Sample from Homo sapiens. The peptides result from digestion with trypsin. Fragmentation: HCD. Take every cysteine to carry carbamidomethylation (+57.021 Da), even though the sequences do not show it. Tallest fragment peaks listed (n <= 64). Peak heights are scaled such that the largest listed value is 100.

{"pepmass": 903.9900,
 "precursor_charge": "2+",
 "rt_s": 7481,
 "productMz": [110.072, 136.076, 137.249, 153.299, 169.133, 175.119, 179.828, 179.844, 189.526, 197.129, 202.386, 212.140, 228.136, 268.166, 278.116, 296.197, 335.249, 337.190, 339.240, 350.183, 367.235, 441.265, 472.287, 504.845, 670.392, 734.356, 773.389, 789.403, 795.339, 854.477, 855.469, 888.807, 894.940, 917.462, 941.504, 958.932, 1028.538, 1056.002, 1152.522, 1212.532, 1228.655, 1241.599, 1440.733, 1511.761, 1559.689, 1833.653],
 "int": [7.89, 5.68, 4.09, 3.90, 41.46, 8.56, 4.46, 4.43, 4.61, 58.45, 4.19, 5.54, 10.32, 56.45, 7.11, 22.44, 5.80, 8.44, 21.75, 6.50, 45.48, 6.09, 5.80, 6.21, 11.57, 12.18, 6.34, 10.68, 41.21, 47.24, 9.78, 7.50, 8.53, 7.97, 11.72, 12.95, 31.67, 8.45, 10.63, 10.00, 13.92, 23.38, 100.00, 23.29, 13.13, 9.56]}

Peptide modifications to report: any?
No, nothing to report.

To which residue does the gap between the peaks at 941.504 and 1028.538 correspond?
Spacing 87.034 -> serine (S), residue mass 87.032.

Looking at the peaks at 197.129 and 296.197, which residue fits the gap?
The gap amounts to 99.068; the matching residue is valine (V) at residue mass 99.068.

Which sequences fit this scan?
VPVAPDSLSSPSPTPLSR (prob. 99%)

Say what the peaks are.
169.133,a2
175.119,y1
197.129,b2
268.166,internal PVA
296.197,b3
339.240,a4
367.235,b4
472.287,y4
670.392,y6
854.477,y8
941.504,y9
1028.538,y10
1228.655,y12
1440.733,y14
1511.761,y15

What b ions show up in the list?
b2, b3 and b4.